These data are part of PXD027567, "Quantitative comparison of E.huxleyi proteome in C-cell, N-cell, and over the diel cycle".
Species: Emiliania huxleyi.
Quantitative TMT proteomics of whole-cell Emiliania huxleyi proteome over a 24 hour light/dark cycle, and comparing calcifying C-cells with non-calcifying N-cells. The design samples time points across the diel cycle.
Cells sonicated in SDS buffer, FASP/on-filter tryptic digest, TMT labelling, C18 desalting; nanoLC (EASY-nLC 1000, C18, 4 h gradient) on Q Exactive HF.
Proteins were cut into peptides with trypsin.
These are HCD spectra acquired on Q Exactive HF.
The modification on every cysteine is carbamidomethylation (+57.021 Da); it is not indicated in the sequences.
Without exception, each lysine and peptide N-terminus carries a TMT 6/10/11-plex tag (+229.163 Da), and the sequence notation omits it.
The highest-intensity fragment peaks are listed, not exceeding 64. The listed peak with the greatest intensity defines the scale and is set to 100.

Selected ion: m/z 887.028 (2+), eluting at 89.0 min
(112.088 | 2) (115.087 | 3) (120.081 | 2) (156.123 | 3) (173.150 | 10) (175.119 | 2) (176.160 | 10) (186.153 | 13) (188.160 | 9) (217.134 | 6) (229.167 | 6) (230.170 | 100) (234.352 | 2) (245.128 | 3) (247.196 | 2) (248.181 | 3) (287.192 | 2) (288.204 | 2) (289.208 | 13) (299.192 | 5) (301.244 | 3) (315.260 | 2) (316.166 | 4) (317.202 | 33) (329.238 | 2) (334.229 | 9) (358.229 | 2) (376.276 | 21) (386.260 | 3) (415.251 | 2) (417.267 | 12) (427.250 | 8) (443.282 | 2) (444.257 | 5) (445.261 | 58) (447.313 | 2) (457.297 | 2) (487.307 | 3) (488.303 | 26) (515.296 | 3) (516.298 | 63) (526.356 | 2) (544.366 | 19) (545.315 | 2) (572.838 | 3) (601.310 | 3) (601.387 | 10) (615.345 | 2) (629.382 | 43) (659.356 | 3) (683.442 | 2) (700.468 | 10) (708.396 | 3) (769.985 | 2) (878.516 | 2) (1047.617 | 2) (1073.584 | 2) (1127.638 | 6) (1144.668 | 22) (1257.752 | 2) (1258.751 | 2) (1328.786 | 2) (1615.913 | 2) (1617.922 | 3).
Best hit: SQALPFAERPAK (prob. 0.99)
Chemical formula: C75[13C]8H135N19[15N]2O21
Intensity explained: 80%
Cleavages seen: 9 of 11
Order not shown by the fragments: F6-E8
Peaks accounted for:
112.088,immonium R-NH3
120.081,immonium F
217.134,int PF-CO
230.170,intact tag
245.128,int PF
289.208,a1
316.166,int PFA
317.202,b1
376.276,y1
417.267,a2
427.250,b2-H2O
445.261,b2
447.313,y2
488.303,a3
516.298,b3
526.356,y3-H2O
544.366,y3
572.838,y8++
601.310,int PFAER
601.387,a4
615.345,b9++
629.382,b4
683.442,y4-NH3
700.468,y4
878.516,p-NH3++
1047.617,y7
1073.584,b8
1127.638,y8-NH3
1144.668,y8
1257.752,y9
1258.751,y9 iso1
1328.786,y10